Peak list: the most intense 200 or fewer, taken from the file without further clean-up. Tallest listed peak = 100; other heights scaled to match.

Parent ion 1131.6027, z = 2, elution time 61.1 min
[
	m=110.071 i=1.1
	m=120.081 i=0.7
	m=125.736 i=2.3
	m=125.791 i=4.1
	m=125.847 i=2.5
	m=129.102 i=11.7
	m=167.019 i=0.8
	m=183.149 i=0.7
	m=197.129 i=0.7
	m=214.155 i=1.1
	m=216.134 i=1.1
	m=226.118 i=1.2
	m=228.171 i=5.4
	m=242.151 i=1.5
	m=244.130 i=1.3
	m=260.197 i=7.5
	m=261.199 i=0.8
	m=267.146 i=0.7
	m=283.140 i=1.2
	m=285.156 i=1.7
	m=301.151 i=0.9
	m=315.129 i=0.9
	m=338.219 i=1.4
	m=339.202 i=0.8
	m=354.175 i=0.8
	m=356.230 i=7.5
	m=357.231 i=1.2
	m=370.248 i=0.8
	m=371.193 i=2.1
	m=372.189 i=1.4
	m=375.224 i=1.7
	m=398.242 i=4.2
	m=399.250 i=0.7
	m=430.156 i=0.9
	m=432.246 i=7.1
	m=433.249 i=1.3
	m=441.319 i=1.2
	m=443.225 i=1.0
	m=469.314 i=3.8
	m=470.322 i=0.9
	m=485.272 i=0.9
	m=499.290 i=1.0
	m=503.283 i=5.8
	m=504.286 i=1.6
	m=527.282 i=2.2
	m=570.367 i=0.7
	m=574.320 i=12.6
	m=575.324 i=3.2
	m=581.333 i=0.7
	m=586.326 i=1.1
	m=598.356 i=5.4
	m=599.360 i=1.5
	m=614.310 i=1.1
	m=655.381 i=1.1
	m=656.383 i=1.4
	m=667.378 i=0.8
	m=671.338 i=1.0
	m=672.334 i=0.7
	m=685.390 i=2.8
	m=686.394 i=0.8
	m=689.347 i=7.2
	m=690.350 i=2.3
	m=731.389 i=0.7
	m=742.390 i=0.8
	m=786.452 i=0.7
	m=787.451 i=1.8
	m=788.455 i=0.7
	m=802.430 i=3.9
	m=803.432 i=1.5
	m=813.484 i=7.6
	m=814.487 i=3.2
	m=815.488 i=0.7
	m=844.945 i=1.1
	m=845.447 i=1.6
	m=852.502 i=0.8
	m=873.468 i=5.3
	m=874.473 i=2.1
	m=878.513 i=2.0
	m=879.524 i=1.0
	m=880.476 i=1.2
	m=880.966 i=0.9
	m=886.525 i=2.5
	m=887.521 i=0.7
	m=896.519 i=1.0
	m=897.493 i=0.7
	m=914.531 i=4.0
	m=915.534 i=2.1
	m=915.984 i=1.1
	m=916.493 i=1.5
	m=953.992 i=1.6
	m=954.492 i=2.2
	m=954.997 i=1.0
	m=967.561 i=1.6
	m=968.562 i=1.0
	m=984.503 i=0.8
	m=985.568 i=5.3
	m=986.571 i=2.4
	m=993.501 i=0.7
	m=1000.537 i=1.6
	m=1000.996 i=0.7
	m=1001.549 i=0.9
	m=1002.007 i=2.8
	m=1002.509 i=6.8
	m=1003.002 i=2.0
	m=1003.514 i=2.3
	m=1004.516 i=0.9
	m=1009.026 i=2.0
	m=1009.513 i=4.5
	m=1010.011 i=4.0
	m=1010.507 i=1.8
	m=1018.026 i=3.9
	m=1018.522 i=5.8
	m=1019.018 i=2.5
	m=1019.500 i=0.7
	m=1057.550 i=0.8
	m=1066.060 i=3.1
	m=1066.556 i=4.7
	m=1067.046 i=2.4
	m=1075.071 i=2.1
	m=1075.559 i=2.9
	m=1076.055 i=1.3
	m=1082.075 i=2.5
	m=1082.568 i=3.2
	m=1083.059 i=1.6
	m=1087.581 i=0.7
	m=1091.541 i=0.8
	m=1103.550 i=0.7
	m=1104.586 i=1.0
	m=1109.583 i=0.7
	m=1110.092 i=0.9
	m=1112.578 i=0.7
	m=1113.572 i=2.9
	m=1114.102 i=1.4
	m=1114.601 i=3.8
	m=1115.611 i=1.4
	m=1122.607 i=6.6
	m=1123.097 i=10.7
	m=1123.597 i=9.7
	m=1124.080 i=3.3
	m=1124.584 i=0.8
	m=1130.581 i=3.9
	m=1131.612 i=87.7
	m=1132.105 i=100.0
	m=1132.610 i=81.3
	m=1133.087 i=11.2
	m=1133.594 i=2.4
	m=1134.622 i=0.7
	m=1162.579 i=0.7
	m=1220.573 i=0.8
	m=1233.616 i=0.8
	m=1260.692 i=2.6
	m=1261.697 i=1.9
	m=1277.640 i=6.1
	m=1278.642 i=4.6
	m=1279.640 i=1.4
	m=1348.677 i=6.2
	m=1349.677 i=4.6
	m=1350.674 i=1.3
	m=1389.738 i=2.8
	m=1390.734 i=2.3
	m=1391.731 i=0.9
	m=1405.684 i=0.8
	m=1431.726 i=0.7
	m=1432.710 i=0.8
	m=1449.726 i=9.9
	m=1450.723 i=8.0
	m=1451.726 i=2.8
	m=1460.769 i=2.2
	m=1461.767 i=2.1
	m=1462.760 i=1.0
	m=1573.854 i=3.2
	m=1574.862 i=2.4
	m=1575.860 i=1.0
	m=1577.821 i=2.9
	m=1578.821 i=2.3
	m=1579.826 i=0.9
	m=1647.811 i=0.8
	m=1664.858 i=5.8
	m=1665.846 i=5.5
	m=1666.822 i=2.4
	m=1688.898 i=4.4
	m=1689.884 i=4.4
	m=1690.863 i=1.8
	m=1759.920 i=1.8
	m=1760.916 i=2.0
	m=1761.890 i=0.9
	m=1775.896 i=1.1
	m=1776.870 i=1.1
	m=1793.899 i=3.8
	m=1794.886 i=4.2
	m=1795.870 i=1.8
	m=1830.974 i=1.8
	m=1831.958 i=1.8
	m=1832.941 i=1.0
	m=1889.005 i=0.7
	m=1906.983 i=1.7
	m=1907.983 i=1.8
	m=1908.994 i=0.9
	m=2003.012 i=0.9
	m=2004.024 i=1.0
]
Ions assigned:
y2 +KL: 260.197
y3 +D: 375.224
y4 +G: 432.246
y5 +A: 503.283
y6 +A: 574.320
y7 +D: 689.347
y8 +L: 802.430
y9 +A: 873.468
y10 +E: 1002.509
y12 +FQ: 1277.640
y13 +A: 1348.677
y14 +T: 1449.726
y15 +K: 1577.821
y16 +S: 1664.858
y17 +E: 1793.899
y18 +I: 1906.983
y18 2+: 953.992
y19 2+ +Q: 1018.026
y20 2+ +K: 1082.075
b2 +VK: 228.171
b3 +Q: 356.230
b4 +I: 469.314
b5 +E: 598.356
b6 +S: 685.390
b7 +K: 813.484
b8 +T: 914.531
b9 +A: 985.568
b11 +FQ: 1260.692
b12 +E: 1389.738
b13 +A: 1460.769
b14 +L: 1573.854
b15 +D: 1688.898
b15 2+: 844.945
b16 +A: 1759.920
b17 +A: 1830.974
b17 2+: 915.984
b19 +GD: 2003.012
b19 2+: 1002.007
b20 2+ +K: 1066.060
y5-H2O: 485.272
y7-H2O: 671.338
y10-H2O: 984.503
y14-H2O: 1431.726
y14-NH3: 1432.710
y16-NH3: 1647.811
y17-H2O: 1775.896
y17-NH3: 1776.870
y19-H2O 2+: 1009.026
y19-NH3 2+: 1009.513
b3-H2O: 338.219
b3-NH3: 339.202
b5-NH3: 581.333
b6-H2O: 667.378
b8-H2O: 896.519
b9-H2O: 967.561
b19-NH3 2+: 993.501
b20-NH3 2+: 1057.550
a4: 441.319
precursor-H2O 2+: 1122.607
precursor-NH3 2+: 1123.097
int. QI-CO: 214.155
int. SK: 216.134
int. QI: 242.151
int. DK: 244.130
int. GDK: 301.151
int. DAAG: 315.129
int. KQI: 370.248
int. QIE: 371.193
int. AGDK: 372.189
int. KQIE: 499.290
imm F: 120.081
y2 13C: 261.199
b3 13C: 357.231
y4 13C: 433.249
b4 13C: 470.322
y5 13C: 504.286
y6 13C: 575.324
b5 13C: 599.360
b6 13C: 686.394
y7 13C: 690.350
y8 13C: 803.432
b7 13C: 814.487
b7 13C2: 815.488
b15 2+ 13C: 845.447
y9 13C: 874.473
b8 13C: 915.534
b17 2+ 13C: 916.493
y18 2+ 13C: 954.492
y18 2+ 13C2: 954.997
b9-H2O 13C: 968.562
b9 13C: 986.571
y10 13C: 1003.514
y10 13C2: 1004.516
y19-NH3 2+ 13C: 1010.011
y19-NH3 2+ 13C2: 1010.507
y19 2+ 13C: 1018.522
y19 2+ 13C2: 1019.018
b20 2+ 13C: 1066.556
y20 2+ 13C: 1082.568
precursor-NH3 2+ 13C: 1123.597
b11 13C: 1261.697
y12 13C: 1278.642
y12 13C2: 1279.640
y13 13C: 1349.677
y13 13C2: 1350.674
b12 13C: 1390.734
b12 13C2: 1391.731
y14 13C: 1450.723
y14 13C2: 1451.726
b13 13C: 1461.767
b13 13C2: 1462.760
b14 13C: 1574.862
b14 13C2: 1575.860
y15 13C: 1578.821
y15 13C2: 1579.826
b16 13C: 1760.916
y18 13C: 1907.983
y18 13C2: 1908.994
b19 13C: 2004.024
Best hit: VKQIESKTAFQEALDAAGDKL
Est. probability: 0.99
Chemical formula: C99H164N26O34
Calculated mass: 2261.1903 Da
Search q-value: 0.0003
Protein's organism: Homo sapiens
Observed mass: 2261.191 Da
Order not shown by the fragments: F10-Q11

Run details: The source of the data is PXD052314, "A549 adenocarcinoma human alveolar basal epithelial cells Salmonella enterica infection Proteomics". Organisms in this study: Escherichia coli and Homo sapiens. Experimental condition: strain: A549; material: cells. The peptides were measured without protease digestion. Mass spectrometer: Orbitrap Exploris 480. Fragmentation method: HCD.